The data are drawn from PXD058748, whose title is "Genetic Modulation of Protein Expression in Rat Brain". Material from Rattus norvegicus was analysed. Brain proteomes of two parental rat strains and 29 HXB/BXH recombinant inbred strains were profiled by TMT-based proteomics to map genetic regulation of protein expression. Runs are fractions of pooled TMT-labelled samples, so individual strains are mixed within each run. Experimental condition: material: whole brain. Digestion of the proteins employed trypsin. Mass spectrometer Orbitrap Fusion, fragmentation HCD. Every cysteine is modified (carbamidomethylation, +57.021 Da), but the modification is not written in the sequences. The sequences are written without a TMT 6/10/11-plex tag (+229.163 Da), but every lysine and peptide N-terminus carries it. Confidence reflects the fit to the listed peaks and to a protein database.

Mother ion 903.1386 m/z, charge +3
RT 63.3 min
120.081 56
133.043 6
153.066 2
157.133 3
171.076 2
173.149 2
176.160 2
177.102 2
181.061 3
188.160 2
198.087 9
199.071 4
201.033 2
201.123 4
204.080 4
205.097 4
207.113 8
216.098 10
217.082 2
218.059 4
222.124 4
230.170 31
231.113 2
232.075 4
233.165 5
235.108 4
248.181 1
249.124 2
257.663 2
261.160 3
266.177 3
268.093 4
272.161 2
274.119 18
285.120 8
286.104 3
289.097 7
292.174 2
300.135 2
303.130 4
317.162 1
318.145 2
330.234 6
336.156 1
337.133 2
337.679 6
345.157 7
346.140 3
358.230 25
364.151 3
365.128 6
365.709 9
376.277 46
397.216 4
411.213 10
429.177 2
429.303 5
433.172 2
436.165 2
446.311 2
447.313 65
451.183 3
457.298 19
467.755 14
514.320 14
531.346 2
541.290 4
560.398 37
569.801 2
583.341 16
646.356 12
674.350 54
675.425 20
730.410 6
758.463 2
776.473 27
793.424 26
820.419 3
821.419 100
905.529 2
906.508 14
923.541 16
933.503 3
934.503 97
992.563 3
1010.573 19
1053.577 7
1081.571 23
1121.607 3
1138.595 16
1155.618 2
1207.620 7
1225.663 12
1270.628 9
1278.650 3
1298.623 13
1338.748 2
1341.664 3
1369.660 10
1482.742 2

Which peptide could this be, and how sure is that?
QVGCFLFGCAISQSFTDIAK
Est. probability: 99%

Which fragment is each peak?
y1+ at 376.277, y2+ at 447.313, y3+ at 560.398, y4+ at 675.425, y5+ at 776.473, y6+ at 923.541, y7+ at 1010.573, y9+ at 1225.663, y10+ at 1338.748, b1+ at 358.230, b2+ at 457.298, b3+ at 514.320, b4+ at 674.350, b5+ at 821.419, b6+ at 934.503, b7+ at 1081.571, b8+ at 1138.595, b9+ at 1298.623, b10+ at 1369.660, b11+ at 1482.742, y5-H2O+ at 758.463, y6-H2O+ at 905.529, y6-NH3+ at 906.508, y7-H2O+ at 992.563, y8-NH3+ at 1121.607, a1+ at 330.234, a2+ at 429.303, a4+ at 646.356, a5+ at 793.424, a7+ at 1053.577, a9+ at 1270.628, a10+ at 1341.664, FG-CO internal at 177.102, SQ-H2O internal at 198.087, TD-H2O internal at 199.071, IS internal at 201.123, CA-CO internal at 204.080, FG internal at 205.097, SF-CO internal at 207.113, SQ internal at 216.098, TD internal at 217.082, GC internal at 218.059, FT-H2O internal at 231.113, CA internal at 232.075, FL-CO internal at 233.165, SF internal at 235.108, FT internal at 249.124, FL internal at 261.160, AIS internal at 272.161, SQS-H2O internal at 285.120, GCA internal at 289.097, SQS internal at 303.130, SFT-H2O internal at 318.145, SFT internal at 336.156, CAI internal at 345.157, FTD-H2O internal at 346.140, FTD internal at 364.151, GCF internal at 365.128, FGCA internal at 436.165, SFTD internal at 451.183, immonium F at 120.081, immonium C(cam) at 133.043, cleaved tag at 230.170

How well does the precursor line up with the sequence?
Calculated m/z 903.1378 implies an error of +0.9 ppm.